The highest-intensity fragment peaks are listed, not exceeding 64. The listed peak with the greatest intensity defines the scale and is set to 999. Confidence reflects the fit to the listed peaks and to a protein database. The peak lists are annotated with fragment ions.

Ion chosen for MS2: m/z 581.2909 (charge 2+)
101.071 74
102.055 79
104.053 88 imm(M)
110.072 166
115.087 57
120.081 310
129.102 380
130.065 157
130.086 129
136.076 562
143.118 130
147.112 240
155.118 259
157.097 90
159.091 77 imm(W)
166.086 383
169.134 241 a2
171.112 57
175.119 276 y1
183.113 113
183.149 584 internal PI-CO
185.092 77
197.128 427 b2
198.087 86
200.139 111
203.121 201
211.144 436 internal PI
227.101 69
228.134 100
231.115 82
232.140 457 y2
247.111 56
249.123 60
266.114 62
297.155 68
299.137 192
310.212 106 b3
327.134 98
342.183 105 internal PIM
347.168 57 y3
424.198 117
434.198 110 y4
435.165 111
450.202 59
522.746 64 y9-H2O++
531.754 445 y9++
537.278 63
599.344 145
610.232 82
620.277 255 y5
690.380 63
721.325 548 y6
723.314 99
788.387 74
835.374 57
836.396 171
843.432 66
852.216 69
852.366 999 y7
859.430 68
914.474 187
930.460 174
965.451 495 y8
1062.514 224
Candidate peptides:
#1 VPIMTWSN[Deamidated]GR, 0.99
Molecular formula: C51H80N14O15S; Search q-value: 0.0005; Species: Marchantia polymorpha

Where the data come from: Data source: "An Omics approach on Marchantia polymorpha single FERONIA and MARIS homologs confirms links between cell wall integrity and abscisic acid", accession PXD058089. Species of origin: Marchantia polymorpha. Experimental condition: run type: fraction series; material: thallus with rhizoids; pooled conditions: Tak-1, Tak-2, Mpfer-1, Mpmri-1; extract: strong cation exchange fractionation; fraction: SCX fraction 8. Proteins were proteolysed with trypsin. Instrument and fragmentation method: Q Exactive Plus, HCD.